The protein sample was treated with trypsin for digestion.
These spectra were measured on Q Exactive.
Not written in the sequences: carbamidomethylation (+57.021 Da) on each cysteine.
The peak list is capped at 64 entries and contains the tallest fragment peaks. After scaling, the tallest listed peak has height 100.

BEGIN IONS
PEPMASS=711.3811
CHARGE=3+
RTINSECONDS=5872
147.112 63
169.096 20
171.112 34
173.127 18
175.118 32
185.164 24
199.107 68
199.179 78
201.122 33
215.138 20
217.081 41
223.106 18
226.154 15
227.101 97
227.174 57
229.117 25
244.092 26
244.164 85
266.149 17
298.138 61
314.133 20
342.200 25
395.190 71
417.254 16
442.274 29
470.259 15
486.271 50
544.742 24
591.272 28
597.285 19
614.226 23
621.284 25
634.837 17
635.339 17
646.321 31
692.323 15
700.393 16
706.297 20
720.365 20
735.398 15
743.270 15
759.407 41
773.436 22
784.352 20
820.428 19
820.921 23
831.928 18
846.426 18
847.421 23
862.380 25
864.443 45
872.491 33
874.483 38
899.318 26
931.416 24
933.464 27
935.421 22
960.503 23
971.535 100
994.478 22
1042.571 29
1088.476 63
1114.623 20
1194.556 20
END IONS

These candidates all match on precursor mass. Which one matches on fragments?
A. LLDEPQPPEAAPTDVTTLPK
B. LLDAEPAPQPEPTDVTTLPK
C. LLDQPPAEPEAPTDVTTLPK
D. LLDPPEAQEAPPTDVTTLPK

LLDQPPAEPEAPTDVTTLPK (C). The b and y ions that match come to 9 for A, 8 for B, 14 for C and 11 for D.

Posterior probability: 0.90
Assigned peaks: y9 (971.54), y2 (244.16), a2 (199.18), int. PPAE (395.19), y1 (147.11), int. PAE (298.14), b2 (227.17), y9++ (486.27), b8 (864.44), y8 (874.48), y10 (1042.57), int. PPAEPE (621.28), b3 (342.20), b8-NH3 (847.42), y7 (773.44), int. PTD (314.13), y16++ (831.93), b8-H2O (846.43), y12++ isotope (635.34), int. PPA (266.15), y12++ (634.84), b4 (470.26), y2-H2O (226.15), b7 (735.40)